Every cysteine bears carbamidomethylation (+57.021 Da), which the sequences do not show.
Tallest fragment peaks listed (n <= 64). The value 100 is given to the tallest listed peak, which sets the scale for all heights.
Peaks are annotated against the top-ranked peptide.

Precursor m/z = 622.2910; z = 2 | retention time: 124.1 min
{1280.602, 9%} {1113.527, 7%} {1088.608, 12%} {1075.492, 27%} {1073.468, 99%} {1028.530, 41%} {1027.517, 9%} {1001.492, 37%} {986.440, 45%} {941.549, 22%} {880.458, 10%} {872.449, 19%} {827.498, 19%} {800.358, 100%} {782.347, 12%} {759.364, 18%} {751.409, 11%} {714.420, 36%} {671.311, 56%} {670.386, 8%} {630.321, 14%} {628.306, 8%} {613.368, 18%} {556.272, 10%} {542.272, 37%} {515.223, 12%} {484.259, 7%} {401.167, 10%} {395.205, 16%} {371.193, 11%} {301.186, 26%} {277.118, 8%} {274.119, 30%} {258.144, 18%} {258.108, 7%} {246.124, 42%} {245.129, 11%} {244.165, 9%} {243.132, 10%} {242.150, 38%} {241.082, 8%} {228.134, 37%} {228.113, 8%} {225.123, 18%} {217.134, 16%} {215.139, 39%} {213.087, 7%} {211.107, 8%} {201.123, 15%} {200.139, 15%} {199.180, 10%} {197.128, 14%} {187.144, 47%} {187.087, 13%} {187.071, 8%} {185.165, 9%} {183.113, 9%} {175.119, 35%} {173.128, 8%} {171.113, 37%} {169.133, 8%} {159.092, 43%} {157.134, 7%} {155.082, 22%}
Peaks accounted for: 175.119 [y1 +R] | 395.205 [y3 +GY] | 542.272 [y4 +F] | 671.311 [y5 +E] | 800.358 [y6 +E] | 986.440 [y7 +W] | 1073.468 [y8 +S] | 171.113 [b2 +GI] | 258.144 [b3 +S] | 782.347 [y6-H2O] | 159.092 [imm. W]
Match: GISWEEFGYR 99%
Bonds covered: 7 of 9 | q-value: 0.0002 | Protein's organism: Aquifex aeolicus

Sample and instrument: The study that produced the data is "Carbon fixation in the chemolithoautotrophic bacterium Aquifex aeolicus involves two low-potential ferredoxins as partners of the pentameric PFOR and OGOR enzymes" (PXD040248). The biological material was derived from Aquifex aeolicus. Sample conditions: strain: VF5; material: cells; medium: SME mineral medium with thiosulfate under H2/CO2; time: late exponential phase; extract: total protein extract (5% SDS), S-Trap digestion. Protease for the digest: trypsin. The fragmentation method was HCD, and the measurements were made on Q Exactive.